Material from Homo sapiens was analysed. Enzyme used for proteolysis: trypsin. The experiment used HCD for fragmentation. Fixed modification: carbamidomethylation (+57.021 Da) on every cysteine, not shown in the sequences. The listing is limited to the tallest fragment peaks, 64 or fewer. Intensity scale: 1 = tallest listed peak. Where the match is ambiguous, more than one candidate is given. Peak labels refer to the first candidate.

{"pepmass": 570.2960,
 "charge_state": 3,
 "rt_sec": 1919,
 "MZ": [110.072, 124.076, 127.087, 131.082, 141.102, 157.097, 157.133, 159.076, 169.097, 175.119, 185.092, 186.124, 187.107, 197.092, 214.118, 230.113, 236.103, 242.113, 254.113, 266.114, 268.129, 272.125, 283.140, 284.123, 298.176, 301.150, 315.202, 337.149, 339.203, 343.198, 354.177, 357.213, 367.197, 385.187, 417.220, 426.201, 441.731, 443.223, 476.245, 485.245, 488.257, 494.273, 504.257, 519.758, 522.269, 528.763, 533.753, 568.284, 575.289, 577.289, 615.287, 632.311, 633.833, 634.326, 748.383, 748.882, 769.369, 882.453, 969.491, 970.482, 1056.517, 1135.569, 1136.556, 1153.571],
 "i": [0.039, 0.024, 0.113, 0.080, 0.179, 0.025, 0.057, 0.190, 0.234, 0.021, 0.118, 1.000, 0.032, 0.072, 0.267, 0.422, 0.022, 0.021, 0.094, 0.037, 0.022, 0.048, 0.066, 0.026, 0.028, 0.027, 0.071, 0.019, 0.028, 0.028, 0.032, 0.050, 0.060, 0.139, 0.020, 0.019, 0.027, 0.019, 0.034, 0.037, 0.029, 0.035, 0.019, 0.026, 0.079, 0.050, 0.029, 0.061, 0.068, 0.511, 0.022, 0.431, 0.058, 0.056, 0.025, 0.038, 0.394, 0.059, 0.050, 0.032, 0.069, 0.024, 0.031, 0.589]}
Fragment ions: 175.119 y1+, 417.220 y3+, 488.257 y4+, 575.289 y5+, 632.311 y6+, 769.369 y7+, 385.187 y7++, 882.453 y8+, 441.731 y8++, 969.491 y9+, 485.245 y9++, 1056.517 y10+, 528.763 y10++, 1153.571 y11+, 577.289 y11++, 633.833 y12++, 748.383 y15++, 214.118 b2+, 301.150 b3+, 443.223 b5+, 615.287 y6-NH3+, 476.245 y9-H2O++, 519.758 y10-H2O++, 1135.569 y11-H2O+, 568.284 y11-H2O++, 197.092 b2-NH3+, 283.140 b3-H2O+, 284.123 b3-NH3+, 354.177 b4-H2O+, 426.201 b5-NH3+, 186.124 a2+, 131.082 int. SA-CO, 157.097 int. PS-CO, 159.076 int. SA, 169.097 int. VS-H2O, 185.092 int. PS, 187.107 int. VS, 230.113 int. SAA, 254.113 int. PSS-H2O, 272.125 int. PSS, 298.176 int. IPS, 343.198 int. SAAI, 522.269 int. PSSIH, 110.072 immonium H, 748.882 y15++ isotope
Possible identities:
#1 NVSAAIPSSIHGSANQR, 99%
Modified residues: none
Calculated mass: 1707.8652 Da
Error: +0.5 ppm
Matched intensity: 86%
Neutral mass: 1707.866 Da